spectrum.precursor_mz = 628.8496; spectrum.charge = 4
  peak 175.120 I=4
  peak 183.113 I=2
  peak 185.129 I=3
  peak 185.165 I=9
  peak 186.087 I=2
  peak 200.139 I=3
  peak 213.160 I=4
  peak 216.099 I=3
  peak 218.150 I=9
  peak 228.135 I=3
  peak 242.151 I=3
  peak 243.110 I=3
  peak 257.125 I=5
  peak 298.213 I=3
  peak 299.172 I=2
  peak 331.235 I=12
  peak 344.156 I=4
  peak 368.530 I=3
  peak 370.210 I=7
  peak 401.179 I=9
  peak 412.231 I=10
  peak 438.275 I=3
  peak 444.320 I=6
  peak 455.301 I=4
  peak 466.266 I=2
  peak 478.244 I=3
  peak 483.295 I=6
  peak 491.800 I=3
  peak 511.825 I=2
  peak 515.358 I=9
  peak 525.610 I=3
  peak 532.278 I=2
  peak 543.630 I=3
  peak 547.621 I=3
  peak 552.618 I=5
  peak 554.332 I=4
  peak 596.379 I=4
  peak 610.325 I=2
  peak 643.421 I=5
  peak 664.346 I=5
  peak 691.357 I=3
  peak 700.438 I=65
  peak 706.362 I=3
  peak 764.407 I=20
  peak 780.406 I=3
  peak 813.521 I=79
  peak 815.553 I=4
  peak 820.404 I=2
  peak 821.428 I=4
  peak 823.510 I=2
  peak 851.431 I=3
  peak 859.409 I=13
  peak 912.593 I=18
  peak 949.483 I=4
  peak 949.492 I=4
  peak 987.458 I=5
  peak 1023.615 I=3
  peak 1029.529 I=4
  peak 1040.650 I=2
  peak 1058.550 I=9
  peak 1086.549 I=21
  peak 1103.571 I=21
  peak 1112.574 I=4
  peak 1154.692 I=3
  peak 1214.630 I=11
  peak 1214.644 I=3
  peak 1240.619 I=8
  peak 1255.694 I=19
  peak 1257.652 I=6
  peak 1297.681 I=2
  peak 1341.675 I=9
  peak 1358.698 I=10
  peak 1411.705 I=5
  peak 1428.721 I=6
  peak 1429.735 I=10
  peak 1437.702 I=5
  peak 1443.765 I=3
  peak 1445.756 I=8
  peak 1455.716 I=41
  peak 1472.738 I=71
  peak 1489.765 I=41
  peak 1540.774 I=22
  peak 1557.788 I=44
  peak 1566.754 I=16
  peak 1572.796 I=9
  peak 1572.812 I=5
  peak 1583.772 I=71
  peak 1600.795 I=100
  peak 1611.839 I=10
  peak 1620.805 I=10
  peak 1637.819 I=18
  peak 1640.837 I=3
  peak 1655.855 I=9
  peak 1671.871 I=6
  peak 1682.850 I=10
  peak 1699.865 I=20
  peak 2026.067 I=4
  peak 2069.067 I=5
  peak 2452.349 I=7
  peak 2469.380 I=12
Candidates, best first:
#1 REDLLHGGAHK(+43.01)TNQVLGQALLAK | 85%
#2 none of these | 15%
Chemical formula: C108H182N36O33
Theoretical neutral mass: 2511.3670 Da
Precursor mass error: +0.9 ppm
Explained intensity: 63%
Backbone bonds with an ion: 16 of 22
Precursor neutral mass: 2511.369 Da
Residues the ladder does not order: R1-D3, L4-H6, G8-A9, A22-K23
Fragment matches: internal-AL = 185.129, internal-VL-CO = 185.165, internal-GQ = 186.087, y_2-H2O = 200.139, internal-VL = 213.160, internal-TN = 216.099, y_2 = 218.150, internal-QV = 228.135, internal-NQ = 243.110, internal-GQA = 257.125, internal-ALL = 298.213, internal-LGQ = 299.172, y_3 = 331.235, internal-TNQ = 344.156, internal-LGQA = 370.210, b_3 = 401.179, y_4 = 444.320, y_5 = 515.358, b_5-NH3 = 610.325, y_6 = 643.421, y_7 = 700.438, b_6 = 764.407, y_8 = 813.521, b_7 = 821.428, y_9 = 912.593, b_9 = 949.483, y_10-NH3 = 1023.615, y_10 = 1040.650, a_10 = 1058.550, b_10 = 1086.549, y_11 = 1154.692, b_11-NH3 = 1240.619, b_11 = 1257.652, b_12-NH3 = 1341.675, b_12 = 1358.698, b_13-NH3 = 1455.716, b_13 = 1472.738, a_14 = 1572.796, b_14-NH3 = 1583.772, b_14 = 1600.795, a_15 = 1671.871, b_15-NH3 = 1682.850, b_15 = 1699.865, b_19 = 2069.067

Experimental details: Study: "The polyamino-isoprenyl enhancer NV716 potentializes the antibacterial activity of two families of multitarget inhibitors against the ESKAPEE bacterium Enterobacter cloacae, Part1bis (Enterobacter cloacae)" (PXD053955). Source organism: Enterobacter cloacae. The sample: strain: ATCC 23355; material: cell lysate; extract: streptavidin enrichment of click-labelled proteins. For digestion, trypsin was used. For these measurements the instrument was Q Exactive Plus. Peaks come from MaxQuant's processed lists, in which most multiply charged fragments are given as 1+.